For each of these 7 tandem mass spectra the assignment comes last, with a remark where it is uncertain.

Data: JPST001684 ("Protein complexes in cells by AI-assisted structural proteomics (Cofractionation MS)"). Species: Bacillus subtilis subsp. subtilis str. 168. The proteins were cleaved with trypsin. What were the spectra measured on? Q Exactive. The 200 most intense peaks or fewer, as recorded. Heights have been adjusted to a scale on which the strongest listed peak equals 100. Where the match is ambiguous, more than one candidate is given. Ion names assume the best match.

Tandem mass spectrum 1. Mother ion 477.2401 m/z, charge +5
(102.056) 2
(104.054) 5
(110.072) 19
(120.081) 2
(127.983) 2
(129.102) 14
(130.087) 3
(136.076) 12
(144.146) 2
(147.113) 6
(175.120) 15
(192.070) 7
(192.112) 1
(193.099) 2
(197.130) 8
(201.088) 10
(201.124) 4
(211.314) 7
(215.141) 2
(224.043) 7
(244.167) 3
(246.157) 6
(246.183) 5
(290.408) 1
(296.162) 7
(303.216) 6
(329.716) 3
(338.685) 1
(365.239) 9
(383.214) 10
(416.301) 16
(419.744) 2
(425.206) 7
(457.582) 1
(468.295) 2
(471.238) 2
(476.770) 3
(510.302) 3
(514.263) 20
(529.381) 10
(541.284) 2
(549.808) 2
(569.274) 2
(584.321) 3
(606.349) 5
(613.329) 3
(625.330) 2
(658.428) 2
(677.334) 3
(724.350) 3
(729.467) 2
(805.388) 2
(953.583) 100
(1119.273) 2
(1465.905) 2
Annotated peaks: {"514.26": "b4", "110.07": "imm(H)", "175.12": "y1", "136.08": "imm(Y)", "383.21": "y3", "246.16": "y2", "104.05": "imm(M)", "677.33": "b5", "613.33": "y5", "102.06": "a1", "805.39": "b6", "541.28": "y9²⁺", "192.11": "y3²⁺"}
Peptide: ERLDYQHTEKPEELVMHAR picked at isotope +1 - highly likely

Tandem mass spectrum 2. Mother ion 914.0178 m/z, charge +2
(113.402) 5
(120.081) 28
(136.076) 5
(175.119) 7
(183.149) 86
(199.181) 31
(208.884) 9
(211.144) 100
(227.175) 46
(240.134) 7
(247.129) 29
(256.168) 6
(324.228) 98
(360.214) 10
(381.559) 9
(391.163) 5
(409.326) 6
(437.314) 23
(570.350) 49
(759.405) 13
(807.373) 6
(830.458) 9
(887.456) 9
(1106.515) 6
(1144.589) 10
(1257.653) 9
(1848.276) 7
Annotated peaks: {"324.23": "int IPI", "570.35": "y5", "247.13": "y2", "120.08": "imm(F)", "437.31": "int IPIL", "759.41": "b7", "1144.59": "b12", "360.21": "y3", "887.46": "b9", "830.46": "b8", "256.17": "b3", "391.16": "int FDQ"}
Peptide: AALFDQLAGISGIPILLD - highly likely

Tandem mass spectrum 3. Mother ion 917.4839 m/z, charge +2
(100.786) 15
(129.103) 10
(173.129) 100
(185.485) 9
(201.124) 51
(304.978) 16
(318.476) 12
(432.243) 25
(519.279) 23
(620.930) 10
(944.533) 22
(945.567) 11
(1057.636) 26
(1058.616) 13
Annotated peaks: none
Peptide: unassigned

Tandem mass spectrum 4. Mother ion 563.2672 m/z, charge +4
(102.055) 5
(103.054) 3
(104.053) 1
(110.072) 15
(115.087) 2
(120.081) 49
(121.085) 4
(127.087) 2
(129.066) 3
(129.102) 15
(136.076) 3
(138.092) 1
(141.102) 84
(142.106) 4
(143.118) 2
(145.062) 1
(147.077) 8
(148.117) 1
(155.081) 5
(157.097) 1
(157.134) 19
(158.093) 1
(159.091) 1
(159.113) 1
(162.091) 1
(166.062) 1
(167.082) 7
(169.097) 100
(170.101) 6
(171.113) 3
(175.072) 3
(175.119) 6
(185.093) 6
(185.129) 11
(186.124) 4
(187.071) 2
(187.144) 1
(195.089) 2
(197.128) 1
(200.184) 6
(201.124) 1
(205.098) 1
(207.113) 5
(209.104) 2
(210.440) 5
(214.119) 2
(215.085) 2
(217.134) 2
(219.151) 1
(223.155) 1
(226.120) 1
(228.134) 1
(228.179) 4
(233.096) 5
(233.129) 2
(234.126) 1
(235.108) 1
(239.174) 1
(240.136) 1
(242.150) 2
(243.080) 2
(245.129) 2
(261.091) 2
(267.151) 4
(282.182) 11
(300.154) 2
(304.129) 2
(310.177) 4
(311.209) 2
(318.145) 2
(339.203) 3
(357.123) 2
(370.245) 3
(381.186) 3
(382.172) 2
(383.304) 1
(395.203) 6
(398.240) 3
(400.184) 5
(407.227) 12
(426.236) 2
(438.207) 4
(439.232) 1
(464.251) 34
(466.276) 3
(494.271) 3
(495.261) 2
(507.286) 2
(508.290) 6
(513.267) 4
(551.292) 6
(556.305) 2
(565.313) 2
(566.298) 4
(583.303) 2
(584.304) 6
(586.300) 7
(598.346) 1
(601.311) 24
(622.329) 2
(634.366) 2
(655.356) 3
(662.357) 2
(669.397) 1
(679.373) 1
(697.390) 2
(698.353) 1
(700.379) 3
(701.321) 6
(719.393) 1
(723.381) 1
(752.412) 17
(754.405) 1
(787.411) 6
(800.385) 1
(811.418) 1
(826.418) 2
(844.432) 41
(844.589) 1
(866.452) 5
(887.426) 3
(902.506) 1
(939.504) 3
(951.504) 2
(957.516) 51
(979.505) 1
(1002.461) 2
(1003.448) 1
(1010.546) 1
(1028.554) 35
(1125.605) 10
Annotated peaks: {"120.08": "imm(F)", "110.07": "imm(H)", "147.08": "a2", "586.30": "y4", "175.12": "y1", "701.32": "y5", "121.09": "imm(F) iso1", "136.08": "imm(Y)", "887.43": "y7", "175.07": "b2", "1002.46": "y8", "304.13": "b3-H2O", "439.23": "y3", "158.09": "y1-NH3"}
Peptide: SSFFGTLHAN[Deamidated]GKDSVDFYTR - more likely than not

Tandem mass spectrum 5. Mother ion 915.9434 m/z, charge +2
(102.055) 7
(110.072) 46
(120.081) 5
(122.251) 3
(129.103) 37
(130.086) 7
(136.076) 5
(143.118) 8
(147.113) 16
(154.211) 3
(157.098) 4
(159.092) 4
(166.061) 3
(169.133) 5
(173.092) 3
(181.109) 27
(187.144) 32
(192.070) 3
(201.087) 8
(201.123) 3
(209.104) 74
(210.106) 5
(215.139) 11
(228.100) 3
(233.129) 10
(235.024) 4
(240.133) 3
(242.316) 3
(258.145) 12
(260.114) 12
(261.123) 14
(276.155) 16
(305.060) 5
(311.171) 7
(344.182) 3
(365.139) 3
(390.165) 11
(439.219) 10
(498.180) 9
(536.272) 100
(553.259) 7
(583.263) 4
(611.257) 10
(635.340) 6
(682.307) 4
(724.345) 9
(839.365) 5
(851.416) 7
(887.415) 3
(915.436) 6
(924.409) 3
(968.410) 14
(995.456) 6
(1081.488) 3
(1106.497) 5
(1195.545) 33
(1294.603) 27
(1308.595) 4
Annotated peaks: {"536.27": "y4", "209.10": "b2", "110.07": "imm(H)", "129.10": "y1-H2O", "1195.55": "b10", "1294.60": "b11", "181.11": "a2", "147.11": "y1", "276.16": "y2", "968.41": "b8", "261.12": "int PY", "258.15": "y2-H2O", "390.17": "int PYE", "233.13": "int PY-CO", "611.26": "b5", "439.22": "y3", "498.18": "b4", "724.35": "b6", "311.17": "int NVP", "130.09": "y1-NH3", "102.06": "imm(E)", "635.34": "y5", "915.44": "parent²⁺", "839.37": "b7", "210.11": "b2 iso1", "136.08": "imm(Y)", "583.26": "a5", "1081.49": "b9", "365.14": "b3-H2O"}
Peptide: HAC[+71.0371]DILDELNVPYEK picked at isotope +1 - highly likely

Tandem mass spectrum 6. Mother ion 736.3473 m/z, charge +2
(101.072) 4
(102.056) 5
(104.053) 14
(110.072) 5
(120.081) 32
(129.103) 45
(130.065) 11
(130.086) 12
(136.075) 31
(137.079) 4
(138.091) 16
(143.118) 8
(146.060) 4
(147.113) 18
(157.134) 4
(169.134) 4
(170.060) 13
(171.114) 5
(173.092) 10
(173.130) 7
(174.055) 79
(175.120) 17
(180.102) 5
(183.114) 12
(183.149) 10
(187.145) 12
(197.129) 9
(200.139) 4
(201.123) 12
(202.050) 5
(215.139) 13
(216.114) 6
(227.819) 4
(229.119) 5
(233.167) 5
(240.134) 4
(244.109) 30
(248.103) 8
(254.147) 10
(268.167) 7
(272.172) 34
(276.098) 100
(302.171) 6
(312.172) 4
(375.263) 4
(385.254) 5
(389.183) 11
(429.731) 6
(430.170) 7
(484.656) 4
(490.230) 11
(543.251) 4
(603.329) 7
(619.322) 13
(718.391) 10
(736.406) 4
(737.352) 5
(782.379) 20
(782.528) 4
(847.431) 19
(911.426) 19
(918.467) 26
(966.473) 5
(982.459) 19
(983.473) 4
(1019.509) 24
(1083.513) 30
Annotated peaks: {"276.10": "b2", "272.17": "y2", "136.08": "imm(Y)", "1083.51": "y9", "918.47": "y8-CH4SO", "1019.51": "y9-CH4SO", "782.38": "y6", "847.43": "y7-CH4SO", "982.46": "y8", "911.43": "y7", "175.12": "y1", "104.05": "imm(M)", "619.32": "y5", "389.18": "b3", "490.23": "b4", "718.39": "y6-CH4SO", "248.10": "a2", "102.06": "imm(E)", "385.25": "y3", "137.08": "imm(Y) iso1", "543.25": "b5-H2O"}
Peptide: GW[Dioxidation]ITAEYSM[Oxidation]LPR - highly likely

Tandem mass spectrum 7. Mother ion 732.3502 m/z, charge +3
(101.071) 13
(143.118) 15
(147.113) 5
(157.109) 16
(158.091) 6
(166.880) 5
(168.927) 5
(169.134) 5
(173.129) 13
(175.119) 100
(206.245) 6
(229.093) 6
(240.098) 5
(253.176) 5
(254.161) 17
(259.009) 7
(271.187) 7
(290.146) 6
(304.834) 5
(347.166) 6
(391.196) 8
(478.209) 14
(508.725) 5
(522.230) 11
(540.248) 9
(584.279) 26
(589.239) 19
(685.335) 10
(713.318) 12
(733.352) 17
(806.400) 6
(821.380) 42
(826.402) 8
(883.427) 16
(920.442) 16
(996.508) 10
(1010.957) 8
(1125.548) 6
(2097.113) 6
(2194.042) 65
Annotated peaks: {"175.12": "y1", "821.38": "y7", "584.28": "b5", "254.16": "b2", "920.44": "y8", "883.43": "b8", "157.11": "y1-H2O", "101.07": "imm(Q)", "713.32": "b6", "522.23": "y4", "996.51": "b9", "685.34": "y12²⁺", "826.40": "b7", "1010.96": "b18²⁺", "391.20": "y3", "806.40": "y14²⁺", "290.15": "y2", "158.09": "y1-NH3"}
Peptide: RPNTDELGLEQVGIEMTDR plus a sodium ion in place of a proton (+21.982 Da), site not determined - highly likely